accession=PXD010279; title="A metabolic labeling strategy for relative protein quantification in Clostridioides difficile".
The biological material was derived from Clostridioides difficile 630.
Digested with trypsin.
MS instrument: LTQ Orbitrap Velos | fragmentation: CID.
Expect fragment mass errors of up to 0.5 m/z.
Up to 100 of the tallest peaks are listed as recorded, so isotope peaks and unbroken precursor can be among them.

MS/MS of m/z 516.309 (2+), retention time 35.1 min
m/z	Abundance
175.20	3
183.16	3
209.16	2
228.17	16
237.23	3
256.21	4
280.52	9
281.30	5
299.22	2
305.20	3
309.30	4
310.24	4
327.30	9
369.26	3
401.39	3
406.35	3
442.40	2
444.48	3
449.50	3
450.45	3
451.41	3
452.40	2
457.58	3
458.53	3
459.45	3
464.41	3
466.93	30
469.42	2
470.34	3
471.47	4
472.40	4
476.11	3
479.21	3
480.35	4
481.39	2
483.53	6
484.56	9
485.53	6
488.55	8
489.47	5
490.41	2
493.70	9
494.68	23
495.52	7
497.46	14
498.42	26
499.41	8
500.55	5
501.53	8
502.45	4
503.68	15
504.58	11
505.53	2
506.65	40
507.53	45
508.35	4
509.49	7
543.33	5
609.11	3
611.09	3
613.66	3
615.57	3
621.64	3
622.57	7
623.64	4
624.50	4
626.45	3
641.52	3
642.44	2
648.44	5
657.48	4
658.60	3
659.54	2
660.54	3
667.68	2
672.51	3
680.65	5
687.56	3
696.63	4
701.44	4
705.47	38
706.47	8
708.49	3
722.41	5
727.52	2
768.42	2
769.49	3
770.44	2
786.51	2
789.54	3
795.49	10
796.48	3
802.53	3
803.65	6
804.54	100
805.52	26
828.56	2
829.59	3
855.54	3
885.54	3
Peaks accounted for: [(305.20, "y3"), (406.35, "y4"), (648.44, "y6"), (705.47, "y7"), (804.54, "y8"), (466.93, "y9++"), (228.17, "b2"), (327.30, "b3"), (626.45, "b6"), (727.52, "b7"), (828.56, "b8"), (885.54, "b9"), (786.51, "y8-H2O"), (309.30, "b3-H2O"), (310.24, "b3-NH3"), (507.53, "precursor-H2O++"), (706.47, "y7 iso1"), (805.52, "y8 iso1")]
Putative peptide: VKVGELTTGK, 99%
Chemical formula: C45H82N12O15; Calculated mass: 1030.6023 Da; Matched intensity: 41%; Cleavages seen: 8 of 9; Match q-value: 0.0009; From protein: 30S ribosomal protein S1 (rpsA, Q18AI4); Residues: 24-33; Observed mass: 1030.603 Da; Residues whose order the peaks leave open: E5-L6